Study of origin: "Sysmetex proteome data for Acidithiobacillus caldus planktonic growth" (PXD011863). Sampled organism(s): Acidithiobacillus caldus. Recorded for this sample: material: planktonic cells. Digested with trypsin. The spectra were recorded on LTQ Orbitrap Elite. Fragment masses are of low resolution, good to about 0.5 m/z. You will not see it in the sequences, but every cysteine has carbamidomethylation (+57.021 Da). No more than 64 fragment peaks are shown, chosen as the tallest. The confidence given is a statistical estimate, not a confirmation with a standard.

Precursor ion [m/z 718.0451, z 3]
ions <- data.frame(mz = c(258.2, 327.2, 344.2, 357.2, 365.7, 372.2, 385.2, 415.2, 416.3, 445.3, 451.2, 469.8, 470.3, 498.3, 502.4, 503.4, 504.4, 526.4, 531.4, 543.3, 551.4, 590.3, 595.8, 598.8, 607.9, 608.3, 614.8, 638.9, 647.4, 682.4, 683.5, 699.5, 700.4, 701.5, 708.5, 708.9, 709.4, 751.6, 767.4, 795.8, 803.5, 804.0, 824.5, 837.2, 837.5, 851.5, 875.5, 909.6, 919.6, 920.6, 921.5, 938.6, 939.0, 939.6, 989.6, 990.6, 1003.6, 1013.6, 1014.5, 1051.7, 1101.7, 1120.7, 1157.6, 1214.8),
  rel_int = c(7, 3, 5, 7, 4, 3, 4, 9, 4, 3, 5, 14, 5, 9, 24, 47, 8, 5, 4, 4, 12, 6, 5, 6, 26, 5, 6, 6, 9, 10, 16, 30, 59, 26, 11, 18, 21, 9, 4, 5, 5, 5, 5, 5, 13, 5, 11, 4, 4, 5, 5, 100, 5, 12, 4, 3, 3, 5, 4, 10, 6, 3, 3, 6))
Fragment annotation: 451.2 is y_3, 938.6 is y_7, 469.8 is y_7 2+, 1051.7 is y_8, 590.3 is y_9 2+, 803.5 is y_14 2+, 1101.7 is b_11, 551.4 is b_11 2+, 1214.8 is b_12, 607.9 is b_12 2+, 851.5 is b_16 2+, 989.6 is b_18 2+, 921.5 is y_7-NH3, 709.4 is y_12-H2O 2+, 372.2 is b_3-NH3, 699.5 is b_7-H2O, 700.4 is b_7-NH3, 647.4 is y_10 2+ or b_13-H2O 2+, 701.5 is b_7-NH3 isotope
Sequence: FLQGTGIAANQLPYNLFER [strong]
Elemental formula: C99H150N26O28; Mass error: +1.0 ppm; Backbone bonds with an ion: 6 of 18; From protein: General stress protein (BAE27_04910, A0A1E7YVP4); Location: 164-182; Species: Acidithiobacillus caldus; Observed mass: 2151.113 Da